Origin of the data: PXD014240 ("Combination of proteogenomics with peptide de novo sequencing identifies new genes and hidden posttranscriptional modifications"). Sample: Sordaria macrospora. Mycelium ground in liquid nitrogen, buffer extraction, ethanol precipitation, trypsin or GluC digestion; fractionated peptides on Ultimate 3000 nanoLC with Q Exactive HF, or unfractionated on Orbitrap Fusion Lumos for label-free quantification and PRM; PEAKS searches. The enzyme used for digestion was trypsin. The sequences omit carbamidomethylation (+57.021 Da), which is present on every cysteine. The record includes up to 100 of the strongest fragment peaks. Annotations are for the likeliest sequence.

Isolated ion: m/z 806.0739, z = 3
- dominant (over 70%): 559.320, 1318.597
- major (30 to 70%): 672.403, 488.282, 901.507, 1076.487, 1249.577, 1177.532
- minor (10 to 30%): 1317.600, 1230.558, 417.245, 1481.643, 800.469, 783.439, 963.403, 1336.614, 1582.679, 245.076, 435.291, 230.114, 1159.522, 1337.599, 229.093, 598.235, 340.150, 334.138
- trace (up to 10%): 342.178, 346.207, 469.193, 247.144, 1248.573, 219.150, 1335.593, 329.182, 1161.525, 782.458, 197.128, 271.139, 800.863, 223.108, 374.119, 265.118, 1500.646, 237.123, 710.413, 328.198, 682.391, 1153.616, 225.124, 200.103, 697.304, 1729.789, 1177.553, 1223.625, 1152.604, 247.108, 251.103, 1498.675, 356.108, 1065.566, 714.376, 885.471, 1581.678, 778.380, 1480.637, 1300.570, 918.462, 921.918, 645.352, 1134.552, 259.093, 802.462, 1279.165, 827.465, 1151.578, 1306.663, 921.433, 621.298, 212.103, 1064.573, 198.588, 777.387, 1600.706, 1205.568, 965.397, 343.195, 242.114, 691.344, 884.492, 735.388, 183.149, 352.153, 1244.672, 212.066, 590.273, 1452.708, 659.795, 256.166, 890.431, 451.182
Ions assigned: 346.207: y3, 417.245: y4, 488.282: y5, 559.320: y6, 672.403: y7, 800.469: y8, 901.507: y9, 1064.573: y10, 328.198: y3-H2O, 783.439: y8-NH3, 1306.663: y13-NH3, 225.124: b2-NH3, 340.150: b3-NH3, 469.193: b4-NH3, 598.235: b5-NH3, 697.304: b6-NH3, 963.403: b8-NH3, 1076.487: b9-NH3, 1177.532: b10-NH3, 1248.573: b11-NH3, 1335.593: b12-NH3, 1498.675: b13-NH3, 329.182: a3, 200.103: internal AQ, 212.103: internal TQ-H2O, 223.108: internal SY-CO, 230.114: internal TQ, 237.123: internal YT-CO, 245.076: internal DE, 247.108: internal YT-H2O, 251.103: internal SY, 256.166: internal LAA, 259.093: internal EE, 265.118: internal YT, 271.139: internal AAQ, 342.178: internal AAAQ, 343.195: internal TQL, 356.108: internal DEE-H2O, 374.119: internal DEE
Top candidate: QLDEEVEHLTASYTQLAAAQAK (very likely, 90%)
Modifications: none | Formula: C104H166N28O38 | Calculated monoisotopic mass: 2415.1918 Da | Bonds covered: 8 of 21 | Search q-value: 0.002 | Protein: Prefoldin subunit 5 (SMACR_00487, A0A8S9A386) | Species: Sordaria macrospora